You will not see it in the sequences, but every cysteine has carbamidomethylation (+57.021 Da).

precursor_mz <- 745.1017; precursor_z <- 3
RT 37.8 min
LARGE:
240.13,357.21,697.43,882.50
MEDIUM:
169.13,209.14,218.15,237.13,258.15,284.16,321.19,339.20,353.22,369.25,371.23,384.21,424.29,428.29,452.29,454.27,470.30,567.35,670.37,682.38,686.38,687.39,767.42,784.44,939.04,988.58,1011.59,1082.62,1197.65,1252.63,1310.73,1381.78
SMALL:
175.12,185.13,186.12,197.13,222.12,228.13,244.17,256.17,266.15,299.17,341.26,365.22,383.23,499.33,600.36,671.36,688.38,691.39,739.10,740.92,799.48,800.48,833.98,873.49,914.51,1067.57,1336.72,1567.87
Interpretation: EKVLPVSVALDAEGKPTAPLAK
Match confidence: high, 99%
Other candidates: n/a
Modifications: none | Explained intensity: 75% | Cleavages seen: 15 of 21 | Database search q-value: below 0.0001
Assignments: {"882.50": "y18(2+)", "697.43": "y7", "240.13": "b2-H2O", "357.21": "b3", "428.29": "y4", "258.15": "b2", "939.04": "y19(2+)", "1197.65": "y12", "470.30": "b4", "784.44": "y16(2+)", "339.20": "b3-H2O", "452.29": "b4-H2O", "1381.78": "y14", "1310.73": "y13", "1082.62": "y11", "353.22": "internal APLA", "169.13": "internal PV-CO", "454.27": "internal PVSVA", "218.15": "y2", "567.35": "b5", "1011.59": "y10", "284.16": "internal PVS", "371.23": "internal SVAL", "988.58": "y20(2+)", "682.38": "y14-H2O(2+)", "186.12": "internal GK", "197.13": "internal PV", "833.98": "y17(2+)", "185.13": "internal AL", "1567.87": "y16", "341.26": "internal KVL", "739.10": "precursor-H2O(3+)", "691.39": "y14(2+)", "499.33": "y5", "383.23": "internal PVSV", "266.15": "internal PVS-H2O", "740.92": "y15(2+)"}

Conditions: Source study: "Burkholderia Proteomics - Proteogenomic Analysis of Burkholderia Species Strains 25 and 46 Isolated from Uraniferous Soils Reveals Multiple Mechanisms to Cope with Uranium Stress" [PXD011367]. Taxon: Burkholderia sp. H5.7(2011). Sample conditions: strain: SRS-46; genome: SAMN08567954; material: cells; treatment: untreated (no uranium); dose: 0 µM uranium; time: 1 day; medium: 4 M medium with 0.04% yeast extract. Proteins were cut into peptides with trypsin. Spectrometer: Q Exactive.